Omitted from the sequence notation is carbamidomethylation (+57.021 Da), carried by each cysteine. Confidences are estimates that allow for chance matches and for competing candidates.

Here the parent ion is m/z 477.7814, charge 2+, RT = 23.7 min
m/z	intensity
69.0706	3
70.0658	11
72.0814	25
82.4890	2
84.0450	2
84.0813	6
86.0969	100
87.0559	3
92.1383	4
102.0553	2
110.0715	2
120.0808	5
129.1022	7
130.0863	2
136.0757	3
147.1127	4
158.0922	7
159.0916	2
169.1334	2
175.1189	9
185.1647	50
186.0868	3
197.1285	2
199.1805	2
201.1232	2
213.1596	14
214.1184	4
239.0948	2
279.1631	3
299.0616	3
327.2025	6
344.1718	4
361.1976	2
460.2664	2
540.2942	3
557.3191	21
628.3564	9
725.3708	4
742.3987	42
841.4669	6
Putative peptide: IVNAPVWR (confidence 99%)
Error: +3.7 ppm
Bonds covered: 7 of 7
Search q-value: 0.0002
Measured neutral mass: 953.548 Da
Residues the ladder does not order: none
Peak labels: 175.1189 (y(1)), 361.1976 (y(2)), 460.2664 (y(3)), 557.3191 (y(4)), 279.1631 (y(4)^2), 628.3564 (y(5)), 742.3987 (y(6)), 841.4669 (y(7)), 213.1596 (b(2)), 327.2025 (b(3)), 158.0922 (y(1)-NH3), 344.1718 (y(2)-NH3), 540.2942 (y(4)-NH3), 725.3708 (y(6)-NH3), 185.1647 (a(2)), 169.1334 (internal PV-CO), 186.0868 (internal NA), 197.1285 (internal PV), 214.1184 (internal VN), 70.0658 (immonium P), 72.0814 (immonium V), 86.0969 (immonium L/I), 87.0559 (immonium N), 159.0916 (immonium W)

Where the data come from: Organism(s): Roseburia intestinalis L1-82. Sample conditions: strain: L1-82; genome: PRJNA30005; medium: YCFA with 0.5% acetylated galactoglucomannan; time: mid-exponential phase. Protease for the digest: trypsin. Note that the data were acquired on Q Exactive with HCD fragmentation.